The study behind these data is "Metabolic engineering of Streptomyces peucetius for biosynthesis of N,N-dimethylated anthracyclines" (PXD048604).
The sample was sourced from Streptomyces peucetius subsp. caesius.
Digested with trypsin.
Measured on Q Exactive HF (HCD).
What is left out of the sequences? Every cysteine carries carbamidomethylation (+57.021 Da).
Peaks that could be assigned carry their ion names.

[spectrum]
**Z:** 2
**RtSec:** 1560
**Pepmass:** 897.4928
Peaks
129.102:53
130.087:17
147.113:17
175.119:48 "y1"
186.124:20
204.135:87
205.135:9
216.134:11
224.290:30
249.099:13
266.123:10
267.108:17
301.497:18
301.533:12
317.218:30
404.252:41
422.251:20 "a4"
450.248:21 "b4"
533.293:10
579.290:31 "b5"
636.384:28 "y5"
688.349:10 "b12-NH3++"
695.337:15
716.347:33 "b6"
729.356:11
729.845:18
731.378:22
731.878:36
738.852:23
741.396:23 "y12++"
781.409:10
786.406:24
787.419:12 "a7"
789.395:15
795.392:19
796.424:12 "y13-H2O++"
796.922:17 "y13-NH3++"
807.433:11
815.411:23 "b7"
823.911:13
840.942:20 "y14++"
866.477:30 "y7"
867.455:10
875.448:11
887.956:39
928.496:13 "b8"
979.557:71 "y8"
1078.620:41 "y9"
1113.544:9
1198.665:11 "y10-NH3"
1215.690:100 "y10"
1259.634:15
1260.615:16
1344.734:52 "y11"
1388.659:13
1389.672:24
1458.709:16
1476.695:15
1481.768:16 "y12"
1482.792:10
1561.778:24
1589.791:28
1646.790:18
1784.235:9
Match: IAQHEHVLTEYAVKR
Certainty: 99%
Modifications: none; Chemical formula: C80H128N24O23; Calculated monoisotopic mass: 1792.9584 Da; Backbone bonds with an ion: 9 of 14; Measured neutral mass: 1792.971 Da; Order not fixed by the main ion series: A2-Q3, T9-E10, Y11-K14